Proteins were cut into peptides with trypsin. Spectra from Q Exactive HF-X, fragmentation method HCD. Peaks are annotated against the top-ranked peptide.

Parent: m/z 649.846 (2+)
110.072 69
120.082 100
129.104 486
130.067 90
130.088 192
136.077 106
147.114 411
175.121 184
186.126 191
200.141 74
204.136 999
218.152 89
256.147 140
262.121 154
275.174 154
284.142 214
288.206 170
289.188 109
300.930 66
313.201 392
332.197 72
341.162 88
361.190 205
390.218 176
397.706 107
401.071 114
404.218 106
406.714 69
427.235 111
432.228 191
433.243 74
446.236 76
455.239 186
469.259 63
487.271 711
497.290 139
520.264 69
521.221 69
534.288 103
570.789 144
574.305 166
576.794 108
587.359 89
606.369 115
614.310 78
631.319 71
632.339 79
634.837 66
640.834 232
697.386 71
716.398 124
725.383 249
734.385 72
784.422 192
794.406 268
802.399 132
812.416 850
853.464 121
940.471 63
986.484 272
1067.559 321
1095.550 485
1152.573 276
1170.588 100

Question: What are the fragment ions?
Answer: a2 = 129.10, y1-NH3 = 130.09, y1 = 147.11, y2-H2O = 186.13, y2 = 204.14, internal PW-CO = 256.15, internal PW = 284.14, b3 = 313.20, internal PWG = 341.16, y3 = 390.22, b8-H2O++ = 397.71, b8++ = 406.71, b9-H2O++ = 446.24, b9++ = 455.24, y4-H2O = 469.26, y4 = 487.27, b5 = 497.29, y5 = 574.31, b11++ = 576.79, precursor-H2O++ = 640.83, a7 = 697.39, b7 = 725.38, a8 = 784.42, b8-H2O = 794.41, y7 = 802.40, b8 = 812.42, y9 = 986.48, a10 = 1067.56, b10 = 1095.55, b11 = 1152.57

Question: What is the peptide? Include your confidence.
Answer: VGRPSPMSPWGK
Confidence: 99%
Alternatives: none

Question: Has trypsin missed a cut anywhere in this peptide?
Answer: There are none.